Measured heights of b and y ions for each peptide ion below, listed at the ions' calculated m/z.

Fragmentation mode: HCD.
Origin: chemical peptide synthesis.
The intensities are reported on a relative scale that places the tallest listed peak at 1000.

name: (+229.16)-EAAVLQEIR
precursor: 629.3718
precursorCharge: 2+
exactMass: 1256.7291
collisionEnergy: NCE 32
MZ: [175.119, 288.203, 359.213, 417.246, 430.250, 501.287, 545.304, 600.355, 658.388, 713.440, 757.457, 828.494, 841.498, 899.531, 970.541, 1083.625]
i: [410, 1000, 290, 30, 140, 240, 40, 560, 90, 340, 70, 110, 200, 240, 510, 90]
ion: ["y1", "y2", "b1", "y3", "b2", "b3", "y4", "b4", "y5", "b5", "y6", "y7", "b6", "y8", "b7", "b8"]

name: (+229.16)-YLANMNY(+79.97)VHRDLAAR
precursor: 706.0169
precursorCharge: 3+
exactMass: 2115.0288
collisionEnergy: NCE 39
MZ: [175.119, 246.156, 317.193, 351.206, 393.234, 419.736, 430.277, 469.270, 506.318, 545.304, 577.355, 647.806, 691.398, 701.405, 708.323, 713.326, 770.348, 786.373, 805.867, 822.438, 838.464, 843.887, 862.409, 900.429, 935.947, 936.481, 971.466, 1179.511, 1278.579]
i: [1000, 130, 170, 110, 550, 190, 850, 90, 360, 280, 320, 20, 490, 20, 20, 40, 40, 50, 70, 280, 30, 120, 60, 40, 40, 190, 60, 50, 20]
ion: ["y1", "y2", "y3", "y6^2", "b1", "y7^2", "y4", "y8^2", "b2", "y5", "b3", "y10^2", "b4", "y6", "b9^2", "y11^2", "y12^2", "b10^2", "y13^2", "b5", "y7", "b11^2", "y14^2", "b12^2", "b13^2", "b6", "b14^2", "b7", "b8"]

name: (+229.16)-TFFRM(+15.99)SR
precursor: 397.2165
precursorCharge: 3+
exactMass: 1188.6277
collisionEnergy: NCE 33
MZ: [175.119, 262.151, 331.218, 391.232, 409.186, 430.216, 464.749, 478.286, 508.265, 625.355]
i: [410, 330, 500, 410, 90, 20, 40, 1000, 40, 150]
ion: ["y1", "y2", "b1", "b4^2", "y3", "y6^2", "b5^2", "b2", "b6^2", "b3"]

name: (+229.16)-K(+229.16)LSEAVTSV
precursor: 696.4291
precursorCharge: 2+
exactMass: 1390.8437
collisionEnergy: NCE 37
MZ: [118.086, 205.118, 306.166, 458.797, 494.316, 543.850, 587.428, 594.374, 637.890, 700.512, 916.587, 987.624, 1086.692]
i: [30, 150, 50, 510, 1000, 610, 40, 310, 80, 20, 40, 90, 50]
ion: ["y1", "y2", "y3", "b4^2", "b5^2", "b6^2", "b1", "b7^2", "b8^2", "b2", "b4", "b5", "b6"]

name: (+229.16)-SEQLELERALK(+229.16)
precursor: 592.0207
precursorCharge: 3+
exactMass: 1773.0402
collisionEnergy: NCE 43
MZ: [317.202, 358.753, 376.276, 423.274, 446.245, 479.816, 489.360, 544.337, 560.397, 574.303, 600.879, 607.833, 643.351, 664.909, 687.387, 699.893, 716.498, 729.430, 816.430, 845.541, 929.514, 958.625, 1058.557, 1087.667, 1200.751, 1214.658]
i: [370, 460, 1000, 40, 560, 340, 470, 50, 530, 960, 50, 130, 30, 90, 430, 40, 20, 70, 560, 20, 120, 20, 80, 30, 20, 10]
ion: ["b1", "y4^2", "y1", "y5^2", "b2", "y6^2", "y2", "y7^2", "y3", "b3", "y8^2", "b8^2", "b9^2", "y9^2", "b4", "b10^2", "y4", "y10^2", "b5", "y5", "b6", "y6", "b7", "y7", "y8", "b8"]

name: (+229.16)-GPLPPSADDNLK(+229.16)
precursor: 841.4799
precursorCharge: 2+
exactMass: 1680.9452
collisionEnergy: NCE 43
MZ: [287.192, 376.276, 384.244, 489.360, 497.328, 544.793, 593.319, 594.381, 603.403, 718.430, 778.466, 833.457, 904.494, 964.530, 991.526, 1079.557, 1088.578, 1185.631, 1193.600]
i: [1000, 530, 430, 200, 910, 40, 100, 50, 420, 210, 50, 80, 60, 40, 90, 30, 160, 220, 20]
ion: ["b1", "y1", "b2", "y2", "b3", "y8^2", "y9^2", "b4", "y3", "y4", "b6", "y5", "y6", "b8", "y7", "b9", "y8", "y9", "b10"]

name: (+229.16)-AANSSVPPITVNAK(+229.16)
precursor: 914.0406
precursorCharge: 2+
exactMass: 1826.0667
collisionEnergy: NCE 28
MZ: [301.207, 372.244, 376.276, 447.313, 486.287, 534.834, 561.356, 573.319, 660.351, 759.420, 761.472, 856.473, 874.556, 971.609, 1066.609, 1068.661, 1167.730, 1254.762, 1266.725, 1341.794, 1380.768, 1451.806, 1455.837, 1526.874]
i: [70, 90, 100, 80, 80, 160, 130, 70, 240, 980, 90, 30, 10, 80, 40, 1000, 60, 40, 30, 30, 20, 20, 30, 20]
ion: ["b1", "b2", "y1", "y2", "b3", "y8^2", "y3", "b4", "b5", "b6", "y5", "b7", "y6", "y7", "b9", "y8", "y9", "y10", "b11", "y11", "b12", "b13", "y12", "y13"]

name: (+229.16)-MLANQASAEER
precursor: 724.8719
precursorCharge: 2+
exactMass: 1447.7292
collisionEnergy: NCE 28
MZ: [175.119, 304.162, 361.211, 1145.582]
i: [500, 1000, 500, 500]
ion: ["y1", "y2", "b1", "b9"]

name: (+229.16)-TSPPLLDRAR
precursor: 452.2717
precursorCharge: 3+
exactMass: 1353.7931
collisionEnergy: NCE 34
MZ: [175.119, 201.632, 246.156, 259.146, 315.688, 331.218, 402.257, 418.250, 420.756, 469.283, 512.799, 515.303, 517.284, 555.329, 590.848, 612.355, 630.368, 725.440, 743.452, 838.524, 840.505, 937.558, 953.551]
i: [250, 830, 120, 50, 70, 90, 110, 1000, 80, 390, 240, 80, 80, 230, 150, 40, 100, 240, 50, 20, 60, 20, 170]
ion: ["y1", "y3^2", "y2", "y4^2", "y5^2", "b1", "y3", "b2", "y7^2", "y8^2", "y9^2", "b3", "y4", "b8^2", "b9^2", "b4", "y5", "b5", "y6", "b6", "y7", "y8", "b7"]

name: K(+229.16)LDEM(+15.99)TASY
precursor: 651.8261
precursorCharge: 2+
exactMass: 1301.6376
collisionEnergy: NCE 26
MZ: [182.081, 269.113, 340.150, 358.213, 431.731, 441.198, 471.349, 482.255, 517.773, 561.289, 586.376, 588.233, 715.419, 862.454, 963.502, 1034.539, 1121.571]
i: [333, 1000, 159, 72, 420, 101, 391, 768, 783, 580, 667, 87, 667, 696, 551, 725, 43]
ion: ["y1", "y2", "y3", "b4^2", "b5^2", "y4", "b2", "b6^2", "b7^2", "b8^2", "b3", "y5", "b4", "b5", "b6", "b7", "b8"]

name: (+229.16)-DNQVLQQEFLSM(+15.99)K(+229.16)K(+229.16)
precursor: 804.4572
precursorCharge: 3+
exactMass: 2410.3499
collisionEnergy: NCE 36
MZ: [345.197, 367.270, 376.276, 440.788, 459.240, 484.304, 540.846, 587.299, 614.380, 678.902, 686.367, 733.534, 742.931, 799.451, 806.960, 863.502, 880.569, 913.036, 927.510, 967.601, 977.066, 1018.548, 1034.087, 1055.568, 1080.685, 1184.611, 1227.754, 1331.679, 1356.796, 1444.763, 1484.855, 1612.913]
i: [390, 140, 370, 30, 200, 100, 50, 790, 90, 40, 1000, 160, 50, 950, 40, 70, 30, 30, 460, 120, 20, 50, 30, 170, 60, 250, 40, 130, 30, 70, 20, 10]
ion: ["b1", "y2^2", "y1", "y3^2", "b2", "y4^2", "y5^2", "b3", "y6^2", "y7^2", "b4", "y2", "y8^2", "b5", "y9^2", "y10^2", "y3", "y11^2", "b6", "y4", "y12^2", "b13^2", "y13^2", "b7", "y5", "b8", "y6", "b9", "y7", "b10", "y8", "y9"]

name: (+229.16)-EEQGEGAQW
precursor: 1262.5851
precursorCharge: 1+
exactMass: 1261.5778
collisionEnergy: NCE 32
MZ: [333.156, 359.213, 488.255, 616.314, 647.278, 673.335, 802.378, 859.399, 930.437, 1058.495]
i: [30, 370, 610, 630, 30, 430, 870, 820, 1000, 920]
ion: ["y2", "b1", "b2", "b3", "y6", "b4", "b5", "b6", "b7", "b8"]

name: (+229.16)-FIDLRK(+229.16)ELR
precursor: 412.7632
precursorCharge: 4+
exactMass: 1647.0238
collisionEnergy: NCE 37
MZ: [175.119, 288.203, 310.873, 348.568, 377.239, 387.755, 417.246, 490.323, 522.348, 605.350]
i: [120, 180, 30, 1000, 190, 140, 30, 90, 10, 480]
ion: ["y1", "y2", "y5^3", "y6^3", "b1", "y4^2", "y3", "b2", "y6^2", "b3"]

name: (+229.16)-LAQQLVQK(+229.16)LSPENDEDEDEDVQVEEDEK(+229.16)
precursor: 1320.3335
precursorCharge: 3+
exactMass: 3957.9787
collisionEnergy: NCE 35
MZ: [343.254, 376.276, 414.291, 505.318, 542.350, 620.345, 670.409, 684.442, 740.984, 749.388, 783.493, 784.500, 878.430, 882.561, 897.548, 954.570, 977.499, 1010.620, 1012.083, 1076.604, 1105.557, 1134.118, 1196.504, 1198.639, 1204.626, 1256.153, 1320.674, 1367.877, 1378.187, 1427.722, 1448.695, 1475.190, 1480.962, 1491.751, 1563.722, 1567.994, 1692.765]
i: [100, 150, 70, 210, 90, 80, 110, 170, 180, 90, 120, 220, 120, 110, 50, 40, 100, 70, 130, 50, 90, 120, 20, 40, 100, 140, 1000, 40, 110, 50, 60, 20, 40, 40, 20, 40, 30]
ion: ["b1", "y1", "b2", "y2", "b3", "y3", "b4", "b8^2", "b9^2", "y4", "b5", "b10^2", "y5", "b6", "b12^2", "b13^2", "y6", "b7", "b14^2", "b15^2", "y7", "b16^2", "y18^2", "b17^2", "y8", "b18^2", "b19^2", "b8", "b20^2", "b21^2", "y10", "y21^2", "b9", "b22^2", "y11", "b10", "y12"]